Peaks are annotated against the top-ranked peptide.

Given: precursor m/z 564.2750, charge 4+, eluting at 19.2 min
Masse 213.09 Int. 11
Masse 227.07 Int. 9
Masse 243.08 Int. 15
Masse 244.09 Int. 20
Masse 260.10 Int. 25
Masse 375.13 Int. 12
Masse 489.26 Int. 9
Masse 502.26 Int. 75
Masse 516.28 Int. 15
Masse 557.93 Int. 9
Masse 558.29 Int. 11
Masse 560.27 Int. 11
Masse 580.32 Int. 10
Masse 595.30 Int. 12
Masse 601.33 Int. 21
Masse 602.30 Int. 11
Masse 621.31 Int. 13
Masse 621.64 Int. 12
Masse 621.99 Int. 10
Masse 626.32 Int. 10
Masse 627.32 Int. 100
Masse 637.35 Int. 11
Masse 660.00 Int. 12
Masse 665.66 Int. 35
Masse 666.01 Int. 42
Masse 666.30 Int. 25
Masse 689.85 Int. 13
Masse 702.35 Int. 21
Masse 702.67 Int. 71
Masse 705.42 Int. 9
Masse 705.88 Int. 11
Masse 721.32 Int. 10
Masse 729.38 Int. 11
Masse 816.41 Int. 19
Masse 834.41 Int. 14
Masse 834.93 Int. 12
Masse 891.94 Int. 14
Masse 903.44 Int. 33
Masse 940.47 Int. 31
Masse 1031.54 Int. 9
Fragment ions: 502.26 = y4+; 601.33 = y5+ +V; 729.38 = y6+ +Q; 816.41 = y7+ +S; 903.44 = y8+ +S; 1031.54 = y9+ +K; 516.28 = y9++; 580.32 = y10++ +K; 891.94 = y15++; 940.47 = y16++ +P; 627.32 = y16+++; 665.66 = y17+++ +D; 260.10 = b2+ +MQ; 375.13 = b3+ +D; 243.08 = b2-NH3+; 213.09 = internal DP; 244.09 = internal QD
Sequence: MQDPDEEHLKKSSQVPRTE [firm]
Modifications: none; Chemical formula: C93H152N28O35S; Intensity explained: 56%; Bond coverage: 10 of 18; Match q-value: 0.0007; Source protein: PDZ and LIM domain protein 7 (PDLIM7, Q9NR12); Taxon: Homo sapiens; Neutral mass: 2253.071 Da; Stretches of unproven order: M1-Q2, D5-L9, P16-E19

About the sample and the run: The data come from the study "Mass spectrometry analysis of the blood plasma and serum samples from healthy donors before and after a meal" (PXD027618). This sample is of Homo sapiens origin. Serum mixed with guanidine hydrochloride; peptides separated from proteins by 10 kDa ultrafiltration; desalted on C18 SPE; nano-LC-MS/MS on Q Exactive HF, label-free. Sample conditions: material: blood serum; clinical group: healthy; extract: endogenous peptides (below 10 kDa ultrafiltrate, C18 desalted). Was there a digestion step? No, the peptides were measured without protease treatment. The instrument in this experiment was Q Exactive HF.